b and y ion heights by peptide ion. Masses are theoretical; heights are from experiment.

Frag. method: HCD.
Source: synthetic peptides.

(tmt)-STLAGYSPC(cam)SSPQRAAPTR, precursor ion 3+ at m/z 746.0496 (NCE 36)
(175.119 10000) [y1+] (276.167 300) [y2+] (317.202 2900) [b1+] (373.219 2100) [y3+]
(400.230 800) [y7++] (418.250 3999) [b2+] (444.257 1801) [y4+] (448.757 1400) [y8++]
(492.273 1000) [y9++] (515.294 2700) [y5+] (531.334 4900) [b3+] (535.789 500) [y10++]
(602.371 4800) [b4+] (659.393 9302) [b5+] (664.330 2900) [y12++] (707.846 1400) [y13++]
(789.378 700) [y14++] (817.889 4199) [y15++] (822.456 6401) [b6+] (853.407 4399) [y16++]
(861.428 1600) [b14++] (896.946 1200) [b15++] (909.488 8599) [b7+] (909.949 3201) [y17++]
(932.465 3000) [b16++] (960.473 3899) [y18++] (980.991 500) [b17++] (1031.515 4900) [b18++]
(1253.603 800) [b10+] (1340.635 500) [b11+]

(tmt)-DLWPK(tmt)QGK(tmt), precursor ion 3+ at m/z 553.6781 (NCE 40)
(345.197 9502) [b1+] (376.276 1400) [y1+] (433.297 3501) [y2+] (458.281 8701) [b2+]
(459.810 700) [y4++] (508.337 10000) [y5++] (549.839 1200) [b5++] (561.356 3501) [y3+]
(601.377 2600) [y6++] (613.869 600) [b6++] (642.379 400) [b7++] (644.361 6001) [b3+]
(657.919 2200) [y7++] (741.413 300) [b4+] (918.614 600) [y4+] (1015.666 3000) [y5+]
(1201.746 100) [y6+]

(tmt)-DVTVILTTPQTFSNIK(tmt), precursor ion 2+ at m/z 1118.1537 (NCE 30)
(345.197 2222) [b1+] (376.276 3333) [y1+] (444.266 2222) [b2+] (489.360 1111) [y2+]
(545.313 3333) [b3+] (644.382 6665) [b4+] (690.435 2222) [y4+] (757.466 10000) [b5+]
(870.550 6665) [b6+] (971.597 4443) [b7+] (1072.645 2222) [b8+] (1163.662 10000) [y8+]
(1264.710 2222) [y9+] (1365.758 3333) [y10+] (1478.842 3333) [y11+]

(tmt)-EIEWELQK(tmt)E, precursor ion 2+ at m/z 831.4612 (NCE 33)
(359.213 10000) [b1+] (472.297 4700) [b2+] (505.318 4800) [y2+] (601.339 7700) [b3+]
(633.377 4099) [y3+] (746.461 5200) [y4+] (757.935 5298) [b8++] (787.419 3401) [b4+]
(875.504 3601) [y5+] (916.461 5000) [b5+] (1029.545 2300) [b6+] (1061.583 3401) [y6+]
(1157.604 1700) [b7+] (1190.625 2600) [y7+] (1303.710 2100) [y8+]

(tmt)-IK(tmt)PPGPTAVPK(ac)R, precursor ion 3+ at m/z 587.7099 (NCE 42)
(175.119 7500) [y1+] (343.254 6299) [b1+] (350.760 8501) [b2++] (399.286 2600) [b3++]
(405.745 700) [y7++] (442.277 6001) [y3+] (476.323 6001) [b5++] (482.782 800) [y9++]
(531.309 4600) [y10++] (541.346 1899) [y4+] (575.373 5898) [b7++] (610.892 5898) [b8++]
(612.383 2700) [y5+] (660.426 1700) [b9++] (700.512 2500) [b2+] (709.938 2400) [y11++]
(713.430 2300) [y6+] (810.483 3000) [y7+] (867.505 3101) [y8+] (951.639 600) [b5+]
(964.557 5601) [y9+] (1061.610 10000) [y10+]

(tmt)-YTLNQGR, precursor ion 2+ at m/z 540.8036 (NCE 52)
(175.119 6802) [y1+] (232.140 2200) [y2+] (360.199 1700) [y3+] (393.234 8599) [b1+]
(474.242 1200) [y4+] (494.281 10000) [b2+] (587.326 1100) [y5+] (607.365 2600) [b3+]
(688.374 1000) [y6+] (721.408 1300) [b4+]